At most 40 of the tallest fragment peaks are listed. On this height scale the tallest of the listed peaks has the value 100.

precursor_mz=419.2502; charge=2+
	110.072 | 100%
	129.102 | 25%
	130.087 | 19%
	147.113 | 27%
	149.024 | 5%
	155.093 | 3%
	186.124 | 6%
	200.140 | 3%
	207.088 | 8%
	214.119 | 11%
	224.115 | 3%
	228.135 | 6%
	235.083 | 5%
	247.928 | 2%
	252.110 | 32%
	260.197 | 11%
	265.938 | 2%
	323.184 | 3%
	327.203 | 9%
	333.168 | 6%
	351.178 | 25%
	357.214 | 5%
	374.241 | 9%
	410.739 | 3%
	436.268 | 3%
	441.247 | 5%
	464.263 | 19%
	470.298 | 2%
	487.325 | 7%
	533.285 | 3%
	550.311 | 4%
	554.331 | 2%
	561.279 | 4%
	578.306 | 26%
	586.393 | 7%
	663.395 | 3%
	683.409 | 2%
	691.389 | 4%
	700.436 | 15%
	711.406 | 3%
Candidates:
- HNVLNLK, 99%
Elemental formula: C37H64N12O10
Theoretical neutral mass: 836.4868 Da
Error: -1.2 ppm
From protein: Serine-repeat antigen protein 6 (SERA6, Q9TY96)
Protein positions: 251-257
Taxon: Plasmodium falciparum
Stretches of unproven order: none
Identified fragments: 147.113 -> y1 | 260.197 -> y2 | 374.241 -> y3 | 487.325 -> y4 | 586.393 -> y5 | 700.436 -> y6 | 252.110 -> b2 | 351.178 -> b3 | 464.263 -> b4 | 578.306 -> b5 | 691.389 -> b6 | 129.102 -> y1-H2O | 130.087 -> y1-NH3 | 357.214 -> y3-NH3 | 470.298 -> y4-NH3 | 683.409 -> y6-NH3 | 235.083 -> b2-NH3 | 333.168 -> b3-H2O | 561.279 -> b5-NH3 | 224.115 -> a2 | 323.184 -> a3 | 436.268 -> a4 | 550.311 -> a5 | 663.395 -> a6 | 410.739 -> prec-NH3++ | 186.124 -> internal NV-CO | 200.140 -> internal LN-CO | 214.119 -> internal NV | 228.135 -> internal LN | 327.203 -> internal NVL | 441.247 -> internal NVLN | 110.072 -> imm(H)

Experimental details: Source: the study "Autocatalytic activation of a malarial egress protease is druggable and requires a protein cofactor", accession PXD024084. The sample is from Plasmodium falciparum 3D7. Proteolysis: trypsin. For these measurements the instrument was Orbitrap Fusion Lumos and fragmentation was done by HCD.